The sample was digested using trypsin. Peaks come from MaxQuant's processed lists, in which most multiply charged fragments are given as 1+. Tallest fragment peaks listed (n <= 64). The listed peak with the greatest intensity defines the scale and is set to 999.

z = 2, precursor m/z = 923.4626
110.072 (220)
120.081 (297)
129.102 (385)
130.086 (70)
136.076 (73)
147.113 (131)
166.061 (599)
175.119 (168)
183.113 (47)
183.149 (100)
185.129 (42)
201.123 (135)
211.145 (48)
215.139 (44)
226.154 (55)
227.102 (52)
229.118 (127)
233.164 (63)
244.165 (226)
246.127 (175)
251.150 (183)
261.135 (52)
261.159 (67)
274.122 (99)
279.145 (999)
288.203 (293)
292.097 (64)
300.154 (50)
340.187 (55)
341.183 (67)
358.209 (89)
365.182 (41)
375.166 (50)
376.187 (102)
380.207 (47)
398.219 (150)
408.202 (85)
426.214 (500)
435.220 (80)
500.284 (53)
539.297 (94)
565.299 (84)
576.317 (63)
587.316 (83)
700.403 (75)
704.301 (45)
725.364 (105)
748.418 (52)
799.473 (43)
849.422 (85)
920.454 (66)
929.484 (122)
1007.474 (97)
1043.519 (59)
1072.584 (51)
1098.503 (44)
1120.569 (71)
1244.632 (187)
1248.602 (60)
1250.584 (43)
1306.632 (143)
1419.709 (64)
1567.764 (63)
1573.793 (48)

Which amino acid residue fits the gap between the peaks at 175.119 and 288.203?
Gap of 113.084 observed, consistent with residue mass 113.084 for leucine or isoleucine (L/I).

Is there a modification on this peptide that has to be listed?
Yes, it is modified: carbamidomethylation on C1 and carbamidomethylation on C8.

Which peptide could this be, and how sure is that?
C[Carbamidomethyl]LTNLGDC[Carbamidomethyl]LVLSPDLR
Confidence in the match: 99%

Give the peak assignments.
175.119: y1, 288.203: y2, 500.284: y4, 587.316: y5, 700.403: y6, 799.473: y7, 1072.584: y9, 1244.632: y11, 274.122: b2, 375.166: b3, 246.127: a2

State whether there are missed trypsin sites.
No missed cleavages.

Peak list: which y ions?
y1, y2, y4, y5, y6, y7, y9 and y11.

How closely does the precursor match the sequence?
The deviation from the calculated m/z of 923.4635 is -1.0 ppm.